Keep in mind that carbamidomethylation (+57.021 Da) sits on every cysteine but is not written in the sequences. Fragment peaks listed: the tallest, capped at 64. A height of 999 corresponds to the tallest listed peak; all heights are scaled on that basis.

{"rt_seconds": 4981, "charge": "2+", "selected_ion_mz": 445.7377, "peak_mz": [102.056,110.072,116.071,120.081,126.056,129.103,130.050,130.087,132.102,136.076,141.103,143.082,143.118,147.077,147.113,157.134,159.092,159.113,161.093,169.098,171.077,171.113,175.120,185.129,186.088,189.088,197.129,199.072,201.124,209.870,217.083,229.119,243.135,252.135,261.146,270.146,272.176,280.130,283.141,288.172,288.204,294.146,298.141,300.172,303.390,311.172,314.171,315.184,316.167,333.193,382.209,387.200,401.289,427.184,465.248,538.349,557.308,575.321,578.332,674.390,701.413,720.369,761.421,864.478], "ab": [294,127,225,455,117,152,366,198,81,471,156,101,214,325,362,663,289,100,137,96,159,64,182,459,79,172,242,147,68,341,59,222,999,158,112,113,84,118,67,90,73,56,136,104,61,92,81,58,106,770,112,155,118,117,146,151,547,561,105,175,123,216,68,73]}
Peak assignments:
y1 +K: 147.113
y2 +W: 333.193
y4 +EI: 575.321
y5 +V: 674.390
y6 +S: 761.421
b2 +ES: 217.083
y1-H2O: 129.103
y1-NH3: 130.087
y2-H2O: 315.184
y2-NH3: 316.167
y4-H2O: 557.308
b2-H2O: 199.072
b3-H2O: 298.141
b4-H2O: 427.184
a1: 102.056
a2: 189.088
imm(W): 159.092
Sequence: ESVEIWK (confidence 0.99)
Chemical formula: C41H63N9O13
Calculated monoisotopic mass: 889.4545 Da
Precursor mass error: +7.1 ppm
Matched intensity: 32%
Backbone bonds with an ion: 5 of 6
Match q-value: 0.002
Protein match: NADH dehydrogenase [ubiquinone] 1 alpha subcomplex subunit 6 (ND-B14, Q7JZK1)
Taxon: Drosophila melanogaster
Observed mass: 889.461 Da
Order not shown by the fragments: E4-I5

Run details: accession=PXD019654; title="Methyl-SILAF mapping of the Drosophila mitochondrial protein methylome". Derived from Drosophila melanogaster. Digestion of the proteins employed trypsin. Method used for fragmentation: HCD.